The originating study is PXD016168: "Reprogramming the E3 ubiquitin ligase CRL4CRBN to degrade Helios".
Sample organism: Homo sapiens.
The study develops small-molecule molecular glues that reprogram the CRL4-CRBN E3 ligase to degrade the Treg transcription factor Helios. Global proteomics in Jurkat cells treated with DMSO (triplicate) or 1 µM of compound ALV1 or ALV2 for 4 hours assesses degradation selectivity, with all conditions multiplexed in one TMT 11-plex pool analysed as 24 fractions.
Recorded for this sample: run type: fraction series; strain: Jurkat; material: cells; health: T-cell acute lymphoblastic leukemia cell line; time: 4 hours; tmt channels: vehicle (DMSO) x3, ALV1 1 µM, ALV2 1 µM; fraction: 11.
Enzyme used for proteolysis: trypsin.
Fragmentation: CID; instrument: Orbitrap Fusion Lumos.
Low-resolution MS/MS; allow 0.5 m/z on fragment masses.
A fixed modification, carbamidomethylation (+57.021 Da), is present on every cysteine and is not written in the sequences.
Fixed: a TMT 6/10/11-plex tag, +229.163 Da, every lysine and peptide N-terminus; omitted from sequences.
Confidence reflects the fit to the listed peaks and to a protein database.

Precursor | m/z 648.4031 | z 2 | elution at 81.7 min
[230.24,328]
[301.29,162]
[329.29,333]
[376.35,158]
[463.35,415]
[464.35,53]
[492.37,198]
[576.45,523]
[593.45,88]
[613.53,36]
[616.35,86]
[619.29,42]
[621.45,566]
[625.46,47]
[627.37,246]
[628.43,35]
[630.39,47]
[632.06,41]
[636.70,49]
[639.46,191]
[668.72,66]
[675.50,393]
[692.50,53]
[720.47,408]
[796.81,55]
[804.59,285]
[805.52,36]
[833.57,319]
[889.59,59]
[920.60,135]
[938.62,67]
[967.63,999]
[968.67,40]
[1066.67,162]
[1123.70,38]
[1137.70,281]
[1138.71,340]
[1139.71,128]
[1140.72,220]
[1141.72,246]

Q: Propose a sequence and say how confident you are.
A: VYEVISK
Probability correct: 0.99

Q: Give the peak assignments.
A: [(301.29, "a1"), (329.29, "b1"), (376.35, "y1"), (463.35, "y2"), (492.37, "b2"), (576.45, "y3"), (593.45, "a3"), (621.45, "b3"), (639.46, "precursor-H2O²⁺"), (675.50, "y4"), (692.50, "a4"), (720.47, "b4"), (804.59, "y5"), (833.57, "b5"), (920.60, "b6"), (967.63, "y6"), (968.67, "y6 iso1")]